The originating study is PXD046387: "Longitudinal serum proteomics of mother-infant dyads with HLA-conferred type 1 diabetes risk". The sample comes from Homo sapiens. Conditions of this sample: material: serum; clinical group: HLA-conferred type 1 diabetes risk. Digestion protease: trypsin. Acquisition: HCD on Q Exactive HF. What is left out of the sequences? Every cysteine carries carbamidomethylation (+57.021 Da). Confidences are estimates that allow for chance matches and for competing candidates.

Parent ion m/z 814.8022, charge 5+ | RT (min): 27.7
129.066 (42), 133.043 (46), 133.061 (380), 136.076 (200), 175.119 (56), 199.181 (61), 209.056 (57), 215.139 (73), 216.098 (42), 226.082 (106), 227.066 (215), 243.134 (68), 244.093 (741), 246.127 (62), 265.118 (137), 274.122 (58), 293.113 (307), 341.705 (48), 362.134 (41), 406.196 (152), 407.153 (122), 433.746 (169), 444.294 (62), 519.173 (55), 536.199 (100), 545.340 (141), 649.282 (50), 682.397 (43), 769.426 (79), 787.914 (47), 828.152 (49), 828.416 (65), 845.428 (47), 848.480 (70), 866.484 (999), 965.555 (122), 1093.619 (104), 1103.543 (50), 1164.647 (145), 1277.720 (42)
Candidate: DQYELLCLDNTRKPVDEYKDCHLAQVPSHTVVAR 99%
Modifications: only the fixed ones; Molecular formula: C175H277N51O57S2; Share of listed intensity explained: 87%; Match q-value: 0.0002; Protein match: Serotransferrin (TF, P02787); Location: 240-273; Measured neutral mass: 4068.975 Da; Residues the ladder does not order: D1-Q2, C7-K19, C21-H22, V31-A33
Peak identities: [(133.043, "imm(C(cam))"), (136.076, "imm(Y)"), (175.119, "y1"), (215.139, "internal EL-CO"), (216.098, "a2"), (226.082, "b2-H2O"), (227.066, "b2-NH3"), (243.134, "internal EL"), (244.093, "b2"), (246.127, "internal LC-CO"), (265.118, "internal YE-CO"), (274.122, "internal LC"), (293.113, "internal YE"), (341.705, "y6^2"), (406.196, "internal YEL"), (407.153, "b3"), (433.746, "y8^2"), (444.294, "y4"), (519.173, "b4-NH3"), (536.199, "b4"), (545.340, "y5"), (649.282, "b5"), (682.397, "y6"), (769.426, "y7"), (787.914, "y14^2"), (845.428, "y15^2"), (848.480, "y8-H2O"), (866.484, "y8"), (965.555, "y9"), (1093.619, "y10"), (1103.543, "y28^3"), (1164.647, "y11"), (1277.720, "y12")]